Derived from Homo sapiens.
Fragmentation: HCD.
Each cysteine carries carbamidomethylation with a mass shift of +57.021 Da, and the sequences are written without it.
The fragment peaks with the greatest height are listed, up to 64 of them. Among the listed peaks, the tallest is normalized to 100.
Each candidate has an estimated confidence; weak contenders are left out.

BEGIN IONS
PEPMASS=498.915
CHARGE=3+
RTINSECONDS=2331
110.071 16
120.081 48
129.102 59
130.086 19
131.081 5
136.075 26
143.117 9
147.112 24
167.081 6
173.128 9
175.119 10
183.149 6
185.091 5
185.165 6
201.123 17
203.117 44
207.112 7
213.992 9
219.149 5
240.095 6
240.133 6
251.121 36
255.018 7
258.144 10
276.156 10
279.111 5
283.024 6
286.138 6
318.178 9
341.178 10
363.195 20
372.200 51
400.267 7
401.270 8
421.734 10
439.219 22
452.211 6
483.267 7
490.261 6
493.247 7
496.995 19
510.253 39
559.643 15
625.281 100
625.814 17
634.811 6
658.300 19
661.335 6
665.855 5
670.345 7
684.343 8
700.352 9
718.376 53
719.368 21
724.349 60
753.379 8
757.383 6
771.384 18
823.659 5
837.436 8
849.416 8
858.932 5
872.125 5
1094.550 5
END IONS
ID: PDKETSLVDAYEK
Probability correct: 0.99
Chemical formula: C65H103N15O25
Share of listed intensity explained: 44%
Protein's organism: Homo sapiens
Observed mass: 1493.723 Da
Interpreted peaks: 129.102 (y1-H2O); 130.086 (y1-NH3); 136.075 (immonium Y); 147.112 (y1); 185.091 (a2); 258.144 (y2-H2O); 276.156 (y2); 286.138 (b5 2+); 341.178 (b3); 439.219 (y3); 452.211 (b4-H2O); 493.247 (b9 2+); 510.253 (y4); 625.281 (y5); 658.300 (b6); 724.349 (y6); 753.379 (b7-H2O); 771.384 (b7); 837.436 (y7)